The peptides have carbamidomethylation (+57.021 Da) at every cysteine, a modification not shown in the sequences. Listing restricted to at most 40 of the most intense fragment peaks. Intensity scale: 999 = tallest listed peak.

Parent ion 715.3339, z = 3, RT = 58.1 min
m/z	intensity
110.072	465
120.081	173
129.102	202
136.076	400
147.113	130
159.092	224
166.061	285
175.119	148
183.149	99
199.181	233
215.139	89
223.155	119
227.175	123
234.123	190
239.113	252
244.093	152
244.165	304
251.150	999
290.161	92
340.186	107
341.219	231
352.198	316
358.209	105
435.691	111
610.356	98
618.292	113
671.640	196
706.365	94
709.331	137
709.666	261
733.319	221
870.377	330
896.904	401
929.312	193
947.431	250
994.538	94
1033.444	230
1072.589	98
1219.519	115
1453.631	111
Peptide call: IHTPLESFWYHDMENPK [99%]
Mods: none | Elemental formula: C99H138N24O28S | Calculated monoisotopic mass: 2142.9833 Da | Precursor mass error: -1.6 ppm | Observed mass: 2142.980 Da
Explained peaks: Imm-H (110.07), Imm-F (120.08), y1-H2O (129.10), Imm-Y (136.08), y1 (147.11), Imm-W (159.09), a2 (223.16), internal-HT (239.11), internal-EN (244.09), y2 (244.17), b2 (251.15), internal-PLE (340.19), b3 (352.20), y3 (358.21), y7++ (435.69), y5 (618.29), precursor-H2O+++ (709.33), precursor-NH3+++ (709.67), y6 (733.32), y7 (870.38), y14++ (896.90), y15++ (947.43), y8 (1033.44), y9 (1219.52), y11 (1453.63)

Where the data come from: Sample origin: Homo sapiens. Fragmentation type: HCD.